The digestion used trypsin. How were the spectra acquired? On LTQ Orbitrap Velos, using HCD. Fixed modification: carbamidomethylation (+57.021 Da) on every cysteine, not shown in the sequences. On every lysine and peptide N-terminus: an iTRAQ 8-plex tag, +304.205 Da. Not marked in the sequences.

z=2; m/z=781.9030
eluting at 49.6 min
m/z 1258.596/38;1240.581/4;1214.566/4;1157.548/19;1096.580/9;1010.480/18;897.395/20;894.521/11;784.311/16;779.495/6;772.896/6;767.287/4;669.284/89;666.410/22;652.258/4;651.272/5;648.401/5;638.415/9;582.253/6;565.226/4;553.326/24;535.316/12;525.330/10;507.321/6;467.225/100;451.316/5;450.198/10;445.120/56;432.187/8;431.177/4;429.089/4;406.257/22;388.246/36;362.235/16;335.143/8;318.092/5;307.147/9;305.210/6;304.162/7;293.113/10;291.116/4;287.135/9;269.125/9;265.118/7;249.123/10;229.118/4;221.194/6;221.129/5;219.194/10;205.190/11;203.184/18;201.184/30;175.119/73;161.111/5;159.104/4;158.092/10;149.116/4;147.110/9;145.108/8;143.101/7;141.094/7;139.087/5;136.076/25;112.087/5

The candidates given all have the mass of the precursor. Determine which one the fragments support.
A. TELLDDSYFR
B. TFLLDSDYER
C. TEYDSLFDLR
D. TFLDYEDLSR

Choice B, TFLLDSDYER.

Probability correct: 0.99
Peaks accounted for: 112.09 (immonium R-NH3), 136.08 (immonium Y), 158.09 (y1-NH3), 175.12 (y1), 229.12 (internal LD), 265.12 (internal YE-CO), 287.14 (y2-NH3), 293.11 (internal YE), 304.16 (y2), 305.21 (tag ion), 318.09 (internal DSD), 335.14 (y5^2), 406.26 (b1), 431.18 (internal LDSD), 450.20 (y3-NH3), 467.23 (y3), 525.33 (a2), 535.32 (b2-H2O), 553.33 (b2), 565.23 (y4-NH3), 582.25 (y4), 638.42 (a3), 648.40 (b3-H2O), 651.27 (y5-H2O), 652.26 (y5-NH3), 666.41 (b3), 669.28 (y5), 767.29 (y6-NH3), 772.90 (precursor-H2O^2), 779.50 (b4), 784.31 (y6), 894.52 (b5), 897.40 (y7), 1010.48 (y8), 1096.58 (b7), 1157.55 (y9)